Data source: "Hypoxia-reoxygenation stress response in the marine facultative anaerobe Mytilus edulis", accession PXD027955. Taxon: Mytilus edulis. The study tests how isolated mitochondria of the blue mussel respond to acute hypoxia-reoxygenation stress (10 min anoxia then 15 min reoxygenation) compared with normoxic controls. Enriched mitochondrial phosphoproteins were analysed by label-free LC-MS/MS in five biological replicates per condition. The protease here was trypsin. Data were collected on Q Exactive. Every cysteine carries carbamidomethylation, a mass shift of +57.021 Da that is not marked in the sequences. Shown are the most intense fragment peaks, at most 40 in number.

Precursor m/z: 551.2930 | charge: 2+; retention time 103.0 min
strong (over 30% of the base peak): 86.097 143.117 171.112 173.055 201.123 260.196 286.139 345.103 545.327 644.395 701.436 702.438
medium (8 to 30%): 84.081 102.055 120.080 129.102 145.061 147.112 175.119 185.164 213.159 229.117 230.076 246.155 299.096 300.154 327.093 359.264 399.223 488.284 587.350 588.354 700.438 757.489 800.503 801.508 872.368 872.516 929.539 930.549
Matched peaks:
ion	m/z
K-17 immonium	84.08
L/I immonium	86.10
E immonium	102.06
y1-18	129.10
a2	145.06
y1	147.11
b2	173.06
internal-IV-28	185.16
internal-DI-28	201.12
internal-IV	213.16
internal-DI	229.12
b3	230.08
y2	260.20
internal-GDI	286.14
b4-18	327.09
b4	345.10
y3	359.26
internal-IVGE	399.22
y5	545.33
y6	644.40
Likeliest peptide: N[Deamidated]GGDIVGEVLK, confident
Modified residues: deamidation on N1; Formula: C47H80N12O18; Precursor mass error: +0.1 ppm; Explained intensity: 62%; Backbone bonds with an ion: 8 of 10; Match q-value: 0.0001; Organism: Mytilus edulis; Residues the ladder does not order: N1-G2, G7-E8